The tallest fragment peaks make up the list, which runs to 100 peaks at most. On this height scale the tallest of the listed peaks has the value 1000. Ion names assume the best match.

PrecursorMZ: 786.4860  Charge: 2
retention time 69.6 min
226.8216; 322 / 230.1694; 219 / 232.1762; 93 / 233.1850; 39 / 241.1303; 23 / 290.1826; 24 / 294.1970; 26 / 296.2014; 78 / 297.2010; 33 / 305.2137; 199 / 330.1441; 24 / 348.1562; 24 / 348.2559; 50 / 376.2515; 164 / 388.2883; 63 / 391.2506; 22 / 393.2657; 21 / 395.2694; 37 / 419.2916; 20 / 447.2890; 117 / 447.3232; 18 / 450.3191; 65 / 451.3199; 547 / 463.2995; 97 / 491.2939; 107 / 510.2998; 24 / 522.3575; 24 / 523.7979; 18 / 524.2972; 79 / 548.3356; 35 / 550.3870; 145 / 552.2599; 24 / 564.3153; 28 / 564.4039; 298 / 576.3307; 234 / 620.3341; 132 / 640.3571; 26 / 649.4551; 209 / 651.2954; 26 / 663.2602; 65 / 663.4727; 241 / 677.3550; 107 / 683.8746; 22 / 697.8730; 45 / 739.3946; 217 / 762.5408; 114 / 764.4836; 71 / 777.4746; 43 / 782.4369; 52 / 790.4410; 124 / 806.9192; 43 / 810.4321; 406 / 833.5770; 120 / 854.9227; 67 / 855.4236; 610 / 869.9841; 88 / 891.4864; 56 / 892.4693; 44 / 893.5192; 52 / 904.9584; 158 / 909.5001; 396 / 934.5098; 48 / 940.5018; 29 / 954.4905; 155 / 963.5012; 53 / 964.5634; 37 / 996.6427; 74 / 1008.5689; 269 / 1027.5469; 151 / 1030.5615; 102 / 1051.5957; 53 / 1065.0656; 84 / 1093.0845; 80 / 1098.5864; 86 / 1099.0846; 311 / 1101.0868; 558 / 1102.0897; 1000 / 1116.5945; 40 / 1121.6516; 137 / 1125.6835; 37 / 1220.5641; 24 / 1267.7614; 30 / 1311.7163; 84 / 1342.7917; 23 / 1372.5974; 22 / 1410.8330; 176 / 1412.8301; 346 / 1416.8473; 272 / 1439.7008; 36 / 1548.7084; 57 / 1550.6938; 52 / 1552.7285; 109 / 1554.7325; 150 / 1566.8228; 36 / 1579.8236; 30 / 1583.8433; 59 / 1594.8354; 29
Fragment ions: 451.3199 (y1+); 564.4039 (y2+); 663.4727 (y3+); 762.5408 (y4+); 833.5770 (y5+); 996.6427 (y6+); 1125.6835 (y7+); 376.2515 (b1+); 447.2890 (b2+); 576.3307 (b3+); 739.3946 (b4+); 810.4321 (b5+); 909.5001 (b6+); 1008.5689 (b7+); 1121.6516 (b8+); 891.4864 (b6-H2O+); 348.2559 (a1+); 419.2916 (a2+); 548.3356 (a3+); 782.4369 (a5+); 777.4746 (precursor-H2O++); 305.2137 (tag ion)
Candidate peptides:
1) [+304.2071]-AAEYAVVLK[+304.2071] 0.99
Calculated monoisotopic mass: 1570.9580 Da | Mass error: -0.3 ppm | Explained intensity: 33% | Precursor neutral mass: 1570.957 Da | Termini: one end was not made by the enzyme | Residues the ladder does not order: none

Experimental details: The peptides result from digestion with trypsin. Instrument for these spectra: Orbitrap Fusion Lumos.